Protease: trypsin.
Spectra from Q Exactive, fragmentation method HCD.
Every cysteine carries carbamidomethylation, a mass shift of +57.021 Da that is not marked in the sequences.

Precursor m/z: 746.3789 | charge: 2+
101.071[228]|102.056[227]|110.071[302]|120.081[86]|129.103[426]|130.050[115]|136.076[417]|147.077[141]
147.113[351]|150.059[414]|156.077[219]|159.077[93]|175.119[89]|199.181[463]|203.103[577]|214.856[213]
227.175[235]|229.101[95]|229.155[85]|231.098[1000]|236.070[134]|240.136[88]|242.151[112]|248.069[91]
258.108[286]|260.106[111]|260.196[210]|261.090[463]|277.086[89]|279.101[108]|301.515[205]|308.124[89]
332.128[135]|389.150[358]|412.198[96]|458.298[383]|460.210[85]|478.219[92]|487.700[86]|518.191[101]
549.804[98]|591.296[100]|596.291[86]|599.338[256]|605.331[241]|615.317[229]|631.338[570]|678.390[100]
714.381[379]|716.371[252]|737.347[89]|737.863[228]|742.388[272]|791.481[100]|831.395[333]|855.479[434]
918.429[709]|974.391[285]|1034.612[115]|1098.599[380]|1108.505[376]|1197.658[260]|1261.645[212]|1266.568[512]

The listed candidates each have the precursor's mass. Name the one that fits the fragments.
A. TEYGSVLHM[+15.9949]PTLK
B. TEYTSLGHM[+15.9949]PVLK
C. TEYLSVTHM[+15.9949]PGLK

Choose A, TEYGSVLHM[+15.9949]PTLK. b and y ions matched to peaks: 11 for A, 7 for B and 7 for C.

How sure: 0.99
Peaks accounted for:
102.056 → imm. E
110.071 → imm. H
129.103 → y1-H2O
136.076 → imm. Y
147.113 → y1
203.103 → a2
231.098 → b2
260.196 → y2
308.124 → int(YGS)
458.298 → y4
549.804 → y10(2+)
599.338 → y11-CH4SO(2+)
605.331 → y5
631.338 → y11(2+)
678.390 → y6-CH4SO
714.381 → precursor-CH4SO(2+)
737.863 → precursor-NH3(2+)
742.388 → y6
791.481 → y7-CH4SO
855.479 → y7
1098.599 → y10
1197.658 → y11-CH4SO
1261.645 → y11